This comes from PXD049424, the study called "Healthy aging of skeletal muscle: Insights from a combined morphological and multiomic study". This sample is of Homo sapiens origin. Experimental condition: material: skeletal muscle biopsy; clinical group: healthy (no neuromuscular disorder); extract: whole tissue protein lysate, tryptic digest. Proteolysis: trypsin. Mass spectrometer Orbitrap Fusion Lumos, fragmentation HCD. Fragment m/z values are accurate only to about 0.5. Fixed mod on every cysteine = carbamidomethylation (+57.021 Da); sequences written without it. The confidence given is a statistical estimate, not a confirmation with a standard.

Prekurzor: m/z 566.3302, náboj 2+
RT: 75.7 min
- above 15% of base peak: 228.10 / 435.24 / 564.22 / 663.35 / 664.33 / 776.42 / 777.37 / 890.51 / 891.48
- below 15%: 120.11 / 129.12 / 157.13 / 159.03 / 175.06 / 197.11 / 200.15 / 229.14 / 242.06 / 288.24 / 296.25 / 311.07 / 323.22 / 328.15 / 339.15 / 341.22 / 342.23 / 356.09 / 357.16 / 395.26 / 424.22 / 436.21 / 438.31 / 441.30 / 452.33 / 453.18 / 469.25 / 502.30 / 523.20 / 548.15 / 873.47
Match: GALNIVEFLR (almost certain)
Elemental formula: C52H86N14O14 | Calculated monoisotopic mass: 1130.6448 Da | Error: +0.9 ppm | Intensity explained: 74% | Backbone bonds with an ion: 8 of 9 | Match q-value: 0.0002 | Observed mass: 1130.646 Da | Stretches of unproven order: G1-A2
Peak annotations: F immonium = 120.11, b2+ = 129.12, y1-H2O+ = 157.13, y1+ = 175.06, b3+ = 242.06, y2+ = 288.24, y5-H2O++ = 323.22, a4+ = 328.15, b4-NH3+ = 339.15, b4+ = 356.09, y3+ = 435.24, y3+ iso1 = 436.21, a5+ = 441.30, b5+ = 469.25, y8++ = 502.30, y4+ = 564.22, y5+ = 663.35, y5+ iso1 = 664.33, y6+ = 776.42, y6+ iso1 = 777.37, y7-NH3+ = 873.47, y7+ = 890.51, y7+ iso1 = 891.48